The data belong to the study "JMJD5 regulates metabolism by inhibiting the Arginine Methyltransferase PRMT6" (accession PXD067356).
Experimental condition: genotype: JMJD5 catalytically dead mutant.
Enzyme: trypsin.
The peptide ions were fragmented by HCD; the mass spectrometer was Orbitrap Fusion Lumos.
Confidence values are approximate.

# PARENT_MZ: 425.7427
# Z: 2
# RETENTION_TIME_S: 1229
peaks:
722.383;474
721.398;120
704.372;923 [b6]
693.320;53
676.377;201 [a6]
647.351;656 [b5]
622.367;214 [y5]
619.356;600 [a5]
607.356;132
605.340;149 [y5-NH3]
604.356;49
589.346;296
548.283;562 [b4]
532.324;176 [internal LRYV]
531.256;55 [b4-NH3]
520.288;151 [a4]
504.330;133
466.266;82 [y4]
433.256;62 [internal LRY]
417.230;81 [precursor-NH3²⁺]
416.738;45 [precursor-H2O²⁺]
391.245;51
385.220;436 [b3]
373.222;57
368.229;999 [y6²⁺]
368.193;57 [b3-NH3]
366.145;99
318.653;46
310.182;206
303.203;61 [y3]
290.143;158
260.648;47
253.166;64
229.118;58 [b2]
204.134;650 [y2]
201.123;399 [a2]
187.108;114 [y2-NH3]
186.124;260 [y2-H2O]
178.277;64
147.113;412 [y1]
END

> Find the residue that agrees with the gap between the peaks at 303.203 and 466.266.
The separation is 163.063, consistent with tyrosine (Y) at residue mass 163.063.

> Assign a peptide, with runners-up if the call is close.
DLRYVGK
Match probability: 99%
Other possibilities: none